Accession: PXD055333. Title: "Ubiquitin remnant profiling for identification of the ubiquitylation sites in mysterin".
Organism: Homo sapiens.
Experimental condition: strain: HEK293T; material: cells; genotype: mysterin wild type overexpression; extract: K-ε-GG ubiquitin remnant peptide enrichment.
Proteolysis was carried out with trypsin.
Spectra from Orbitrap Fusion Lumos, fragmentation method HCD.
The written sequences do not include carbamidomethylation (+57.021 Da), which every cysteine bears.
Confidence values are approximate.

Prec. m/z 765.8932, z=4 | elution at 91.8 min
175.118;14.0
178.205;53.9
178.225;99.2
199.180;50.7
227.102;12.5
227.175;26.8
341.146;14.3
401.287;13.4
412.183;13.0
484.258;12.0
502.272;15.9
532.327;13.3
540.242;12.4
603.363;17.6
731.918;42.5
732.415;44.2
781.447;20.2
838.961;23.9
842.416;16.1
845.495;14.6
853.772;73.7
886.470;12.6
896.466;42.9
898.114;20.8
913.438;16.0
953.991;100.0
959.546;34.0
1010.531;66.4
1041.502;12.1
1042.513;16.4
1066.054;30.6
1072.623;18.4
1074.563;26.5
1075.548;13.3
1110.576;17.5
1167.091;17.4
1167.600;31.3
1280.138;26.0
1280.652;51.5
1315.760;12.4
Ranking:
1) LLGSMPENAQIDDDVFDKINK(gg)AMLIR, 99%
PTMs: a diglycine remnant of ubiquitin on K21
Calculated monoisotopic mass: 3059.5420 Da
Intensity explained: 77%
Organism: Homo sapiens
Neutral mass: 3059.544 Da
Ion assignments: 953.99 -> y15(2+), 853.77 -> y21(3+), 1010.53 -> y16(2+), 199.18 -> a2, 732.42 -> y11(2+) iso1, 896.47 -> y14(2+), 731.92 -> y11(2+), 959.55 -> y7, 1167.60 -> y19(2+) iso1, 1066.05 -> y17-17(2+), 227.18 -> b2, 1074.56 -> y17(2+), 1280.14 -> y21(2+), 838.96 -> y13(2+), 781.45 -> y12(2+), 1072.62 -> y8, 603.36 -> y5, 1167.09 -> y19(2+), 1042.51 -> b19-18(2+), 842.42 -> b8, 913.44 -> b9, 502.27 -> b5, 845.50 -> y6, 341.15 -> int. PEN, 175.12 -> y1, 401.29 -> y3, 532.33 -> y4, 412.18 -> int. PENA, 227.10 -> int. PE, 540.24 -> int. PENAQ, 1315.76 -> y10, 1041.50 -> b10, 484.26 -> b5-18